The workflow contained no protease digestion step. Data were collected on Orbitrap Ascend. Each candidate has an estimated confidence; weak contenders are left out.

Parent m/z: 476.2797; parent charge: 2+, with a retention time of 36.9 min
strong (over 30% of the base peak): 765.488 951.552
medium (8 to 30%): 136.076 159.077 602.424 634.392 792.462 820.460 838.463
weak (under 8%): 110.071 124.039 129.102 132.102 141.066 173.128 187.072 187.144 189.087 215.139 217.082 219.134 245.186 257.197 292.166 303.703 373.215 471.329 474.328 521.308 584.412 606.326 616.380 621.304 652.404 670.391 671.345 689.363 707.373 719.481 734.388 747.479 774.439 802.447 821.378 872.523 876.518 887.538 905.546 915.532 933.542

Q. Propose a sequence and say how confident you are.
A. GEYKKTLL (high, 99%)

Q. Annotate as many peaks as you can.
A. y1 at 132.10, immonium Y at 136.08, a2 at 159.08, b2 at 187.07, y2 at 245.19, internal KKTL at 471.33, y4 at 474.33, internal YKKT at 521.31, y5-H2O at 584.41, y5 at 602.42, b5 at 606.33, b6-H2O at 689.36, b6 at 707.37, y6-H2O at 747.48, y6 at 765.49, a7 at 792.46, b7-H2O at 802.45, b7 at 820.46, y7-H2O at 876.52, precursor at 951.55